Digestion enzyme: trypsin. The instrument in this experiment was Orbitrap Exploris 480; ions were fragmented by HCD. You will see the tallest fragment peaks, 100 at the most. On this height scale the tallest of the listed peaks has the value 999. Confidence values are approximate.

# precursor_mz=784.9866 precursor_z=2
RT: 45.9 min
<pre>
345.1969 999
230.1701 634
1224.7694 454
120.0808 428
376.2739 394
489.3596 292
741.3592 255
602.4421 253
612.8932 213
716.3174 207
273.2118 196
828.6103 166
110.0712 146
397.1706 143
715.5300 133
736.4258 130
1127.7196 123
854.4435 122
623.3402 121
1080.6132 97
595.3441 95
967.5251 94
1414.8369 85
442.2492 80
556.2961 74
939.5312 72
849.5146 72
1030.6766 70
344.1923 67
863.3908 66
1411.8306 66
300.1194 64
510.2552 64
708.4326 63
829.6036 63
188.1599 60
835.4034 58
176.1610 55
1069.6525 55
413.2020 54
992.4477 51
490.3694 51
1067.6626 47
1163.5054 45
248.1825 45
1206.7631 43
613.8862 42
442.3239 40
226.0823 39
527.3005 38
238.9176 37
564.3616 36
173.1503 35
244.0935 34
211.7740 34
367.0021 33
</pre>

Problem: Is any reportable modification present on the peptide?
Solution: Yes, modified as follows: a TMT 6/10/11-plex tag on the N-terminus and a TMT 6/10/11-plex tag on K10.

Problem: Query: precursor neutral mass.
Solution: 1567.959 Da. Working: subtract the proton mass 1.00728 from the m/z, then multiply by 2.

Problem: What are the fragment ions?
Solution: 376.2739 y1 +K[+229.1629]; 489.3596 y2 +L; 602.4421 y3 +L; 715.5300 y4 +L; 828.6103 y5 +L; 1030.6766 y7 +SD; 1127.7196 y8 +P; 564.3616 y8(2+); 1224.7694 y9 +P; 612.8932 y9(2+); 345.1969 b1 +[+229.1629]-D; 442.2492 b2 +P; 741.3592 b5 +PSD; 854.4435 b6 +L; 967.5251 b7 +L; 1080.6132 b8 +L; 1206.7631 y9-H2O; 939.5312 a7; 300.1194 int. PSD; 397.1706 int. PPSD; 413.2020 int. PSDL; 510.2552 int. PPSDL; 623.3402 int. PPSDLL; 230.1701 tag ion

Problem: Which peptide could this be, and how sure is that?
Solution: [+229.1629]-DPPSDLLLLK[+229.1629] (confident, 99%)

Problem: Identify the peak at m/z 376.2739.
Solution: The signal at m/z 376.2739 corresponds to y1, namely the last residue (K), charge 1+.

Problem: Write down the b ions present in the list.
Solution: b1, b2, b5, b6, b7 and b8.